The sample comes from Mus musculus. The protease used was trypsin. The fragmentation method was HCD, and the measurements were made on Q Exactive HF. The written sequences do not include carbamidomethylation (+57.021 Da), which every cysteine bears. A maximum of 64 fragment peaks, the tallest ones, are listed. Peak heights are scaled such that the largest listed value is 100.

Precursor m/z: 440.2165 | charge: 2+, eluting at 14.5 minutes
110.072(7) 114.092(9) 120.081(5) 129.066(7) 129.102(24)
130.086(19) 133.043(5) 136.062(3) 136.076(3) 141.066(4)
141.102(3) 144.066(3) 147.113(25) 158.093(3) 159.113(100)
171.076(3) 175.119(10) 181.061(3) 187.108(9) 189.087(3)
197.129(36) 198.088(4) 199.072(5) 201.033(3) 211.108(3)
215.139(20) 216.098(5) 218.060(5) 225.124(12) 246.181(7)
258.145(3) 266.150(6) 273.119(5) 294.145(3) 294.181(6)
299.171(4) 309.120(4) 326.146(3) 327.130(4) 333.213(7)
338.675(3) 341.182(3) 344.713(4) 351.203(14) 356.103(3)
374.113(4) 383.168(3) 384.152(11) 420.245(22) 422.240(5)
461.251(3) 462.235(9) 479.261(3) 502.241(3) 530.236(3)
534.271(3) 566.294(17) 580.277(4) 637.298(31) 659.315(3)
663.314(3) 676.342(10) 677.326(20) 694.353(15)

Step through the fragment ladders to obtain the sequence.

With a charge of 2+, the precursor at m/z 440.2165 amounts to 878.418 Da as a neutral molecule.

Take water plus a proton (19.018) as the start and read the y series from the C-terminus:
y1 147.113: +128.095 = K
y2 246.181: +99.068 = V
y3 333.213: +87.032 = S
y4 420.245: +87.032 = S
y5 580.277: +160.032 = C(+57.02)
y6 637.298: +57.021 = G
The gap from the last y ion to the whole peptide (MH+) is 242.13, which corresponds to tentatively E + L/I, or K + N, order unknown

Sequence with mass gaps: [gap 242.13]GCSSVK.

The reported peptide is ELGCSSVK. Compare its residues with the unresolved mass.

EL weighs 242.127, for the gap of 242.13.
Its calculated mass is 878.417 Da, and the precursor gives 878.418.

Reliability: 0.99
Peak identities:
mz,ion
129.102,y1-H2O
130.086,y1-NH3
133.043,C(cam) immonium
147.113,y1
215.139,a2
225.124,b2-H2O
246.181,y2
333.213,y3
420.245,y4
580.277,y5
637.298,y6